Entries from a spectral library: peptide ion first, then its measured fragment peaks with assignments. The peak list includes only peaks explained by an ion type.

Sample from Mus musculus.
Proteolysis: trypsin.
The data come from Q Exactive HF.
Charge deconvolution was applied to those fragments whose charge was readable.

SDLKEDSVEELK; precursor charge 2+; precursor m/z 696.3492
147.113 -> I=0.04 y1;
203.066 -> I=0.03 b2;
242.186 -> I=0.07 y2-18;
260.197 -> I=0.10 y2;
316.151 -> I=0.01 b3;
371.230 -> I=0.02 y3-18;
687.343 -> I=0.03 precursor-18^2+;
704.382 -> I=0.05 y6;
819.410 -> I=0.07 y7;
930.443 -> I=0.04 y8-18;
948.451 -> I=0.37 y8;
1076.545 -> I=0.23 y9;
1189.630 -> I=0.35 y10;
1391.690 -> I=1.00 precursor
Confidence: 0.99